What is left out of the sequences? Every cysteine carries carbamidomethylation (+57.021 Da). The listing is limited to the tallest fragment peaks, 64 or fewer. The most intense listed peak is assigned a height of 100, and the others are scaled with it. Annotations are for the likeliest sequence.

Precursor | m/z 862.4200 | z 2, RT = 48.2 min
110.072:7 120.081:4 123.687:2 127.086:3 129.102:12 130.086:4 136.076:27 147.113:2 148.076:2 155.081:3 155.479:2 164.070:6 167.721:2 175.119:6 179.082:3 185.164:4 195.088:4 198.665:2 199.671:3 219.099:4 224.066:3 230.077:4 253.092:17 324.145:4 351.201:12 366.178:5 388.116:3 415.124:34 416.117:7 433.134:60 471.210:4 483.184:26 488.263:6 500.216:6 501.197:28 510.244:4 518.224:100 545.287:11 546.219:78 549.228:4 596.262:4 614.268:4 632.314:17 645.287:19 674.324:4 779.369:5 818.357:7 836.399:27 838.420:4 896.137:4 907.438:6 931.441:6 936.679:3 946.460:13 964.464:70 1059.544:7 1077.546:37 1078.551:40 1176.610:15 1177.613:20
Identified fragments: 147.113 = y1 +K, 351.201 = y3 +GF, 488.263 = y4 +H, 545.287 = y5 +G, 632.314 = y6 +S, 779.369 = y7 +F, 836.399 = y8 +G, 907.438 = y9 +A, 964.464 = y10 +G, 1077.546 = y11 +I, 1176.610 = y12 +V, 129.102 = y1-H2O, 130.086 = y1-NH3, 946.460 = y10-H2O, 1059.544 = y11-H2O, 110.072 = imm. H, 120.081 = imm. F, 136.076 = imm. Y, 1078.551 = y11 13C, 1177.613 = y12 13C
Putative IDs:
  (ac)-YDNIVIGAGFSGHGFK (0.99)
Molecular formula: C80H114N20O23
Calculated mass: 1722.8366 Da
Share of listed intensity explained: 41%
Cleavages seen: 11 of 15
Protein: Peroxisomal sarcosine oxidase (PIPOX, Q9P0Z9)
Protein's organism: Homo sapiens
Measured neutral mass: 1722.825 Da
Stretches of unproven order: Y1-I4, G14-F15

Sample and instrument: Origin (species): Homo sapiens. The proteins were cleaved with trypsin. Spectra were acquired by HCD fragmentation.